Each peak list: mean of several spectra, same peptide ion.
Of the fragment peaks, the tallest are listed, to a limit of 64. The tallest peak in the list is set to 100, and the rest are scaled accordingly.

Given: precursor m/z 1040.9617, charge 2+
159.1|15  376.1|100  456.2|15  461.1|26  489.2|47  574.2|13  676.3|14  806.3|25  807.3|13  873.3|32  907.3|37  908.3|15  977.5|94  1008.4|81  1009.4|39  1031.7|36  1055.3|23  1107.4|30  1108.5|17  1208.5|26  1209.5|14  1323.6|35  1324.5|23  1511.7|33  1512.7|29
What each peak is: y3 = 376.1, y9 = 1008.4, y4 = 489.2, y9 13C = 1009.4, y8 = 907.3, precursor-H2O++ = 1031.7, y12 = 1323.6, y14 = 1511.7, b10 = 873.3, y10 = 1107.4, y14 13C = 1512.7, y11 = 1208.5, y7 = 806.3, b12-H2O = 1055.3, y12 13C = 1324.5, y10 13C = 1108.5, y8 13C = 908.3, y11 13C = 1209.5, y7 13C = 807.3
Best match: PAGTGADGMDTVTTMDAINDK 0.90
Modified residues: none
Calculated monoisotopic mass: 2079.9089 Da
Explained intensity: 79%
Backbone bonds with an ion: 9 of 20

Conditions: The material is from Zea mays. Which fragmentation method? HCD. MS2 resolution: low (0.5 m/z tolerance).